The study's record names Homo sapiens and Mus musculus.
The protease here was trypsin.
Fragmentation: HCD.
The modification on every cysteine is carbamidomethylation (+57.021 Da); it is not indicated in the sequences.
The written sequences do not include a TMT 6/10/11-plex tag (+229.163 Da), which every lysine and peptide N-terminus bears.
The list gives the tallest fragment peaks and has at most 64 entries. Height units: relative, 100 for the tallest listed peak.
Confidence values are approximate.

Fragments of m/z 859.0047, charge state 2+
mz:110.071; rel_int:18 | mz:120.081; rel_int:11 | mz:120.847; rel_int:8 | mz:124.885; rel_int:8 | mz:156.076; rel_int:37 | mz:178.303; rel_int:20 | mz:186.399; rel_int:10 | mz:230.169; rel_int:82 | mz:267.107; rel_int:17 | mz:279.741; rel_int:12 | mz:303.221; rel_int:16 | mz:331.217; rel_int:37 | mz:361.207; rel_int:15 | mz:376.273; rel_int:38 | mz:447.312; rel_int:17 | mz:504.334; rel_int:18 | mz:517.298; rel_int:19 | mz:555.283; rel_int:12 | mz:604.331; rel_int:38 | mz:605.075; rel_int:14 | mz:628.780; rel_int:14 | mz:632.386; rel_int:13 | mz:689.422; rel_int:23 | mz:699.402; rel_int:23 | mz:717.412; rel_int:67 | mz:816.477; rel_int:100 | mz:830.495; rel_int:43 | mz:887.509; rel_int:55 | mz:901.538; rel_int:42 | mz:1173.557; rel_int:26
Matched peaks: 376.273 (y1), 447.312 (y2), 504.334 (y3), 632.386 (y4), 816.477 (y6), 887.509 (y7), 331.217 (b1), 517.298 (b2), 604.331 (b3), 717.412 (b4), 830.495 (b5), 901.538 (b6), 699.402 (b4-H2O), 303.221 (a1), 689.422 (a4), 230.169 (tag ion)
Interpretation: TWSLLAPSQGAK
Confidence: high, 99%
Modifications: only the fixed ones; Chemical formula: C73[13C]8H131N17[15N]2O21; Error: -1.6 ppm; Share of listed intensity explained: 74%; Bond coverage: 10 of 11; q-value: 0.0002; Precursor neutral mass: 1715.995 Da